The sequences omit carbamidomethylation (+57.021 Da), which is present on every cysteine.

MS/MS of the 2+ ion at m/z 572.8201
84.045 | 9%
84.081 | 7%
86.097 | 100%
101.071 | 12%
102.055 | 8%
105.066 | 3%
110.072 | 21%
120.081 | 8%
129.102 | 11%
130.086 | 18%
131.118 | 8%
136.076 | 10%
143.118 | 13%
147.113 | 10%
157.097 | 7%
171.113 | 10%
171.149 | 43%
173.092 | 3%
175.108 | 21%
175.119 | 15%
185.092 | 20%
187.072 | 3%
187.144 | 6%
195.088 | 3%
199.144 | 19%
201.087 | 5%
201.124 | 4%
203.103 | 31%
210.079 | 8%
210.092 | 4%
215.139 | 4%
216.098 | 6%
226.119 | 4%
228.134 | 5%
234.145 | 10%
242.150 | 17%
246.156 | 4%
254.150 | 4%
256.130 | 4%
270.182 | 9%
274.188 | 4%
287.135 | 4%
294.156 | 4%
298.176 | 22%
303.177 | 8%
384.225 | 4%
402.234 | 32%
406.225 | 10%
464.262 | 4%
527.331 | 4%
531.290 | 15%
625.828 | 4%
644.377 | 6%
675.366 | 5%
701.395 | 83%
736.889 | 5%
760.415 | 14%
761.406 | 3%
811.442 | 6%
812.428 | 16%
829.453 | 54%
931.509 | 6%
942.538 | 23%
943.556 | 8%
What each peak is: y1 175.119; y2 303.177; y4 531.290; y5 644.377; y6 701.395; y7 829.453; y8 942.538; b2 203.103; y7-H2O 811.442; y7-NH3 812.428; y7-H2O++ 406.225; b2-H2O 185.092; b3-H2O 298.176; a2 175.108; internal GL-CO 143.118; internal GL 171.113; internal TI-CO 187.144; internal TI 215.139; internal VQ 228.134; internal IQ 242.150; immonium E-H2O 84.045; immonium L/I 86.097; immonium Q 101.071; immonium E 102.055
Call: TTIQGLEVQR - 99%
Calculated mass: 1143.6248 Da | Mass error: +0.8 ppm | Share of listed intensity explained: 60% | Backbone bonds with an ion: 7 of 9 | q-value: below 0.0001 | Protein match: Hypothetical membrane associated protein (H16_A0141, Q0KFC8) | Residues: 68-77 | Organism: Cupriavidus necator | Precursor neutral mass: 1143.626 Da | Residues whose order the peaks leave open: E7-V8

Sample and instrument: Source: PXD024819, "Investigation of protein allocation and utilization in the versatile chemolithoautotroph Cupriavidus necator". Source species: Cupriavidus necator H16. The sample: strain: H16 (DSM 428); genome: GCA_000009285.2; material: whole cells; setting: chemostat steady state; medium: minimal medium, ammonium limitation (fructose carbon source); dilution rate: 0.20 per hour. Cleavage enzyme: trypsin. Fragment spectra were generated by HCD and measured on Q Exactive HF.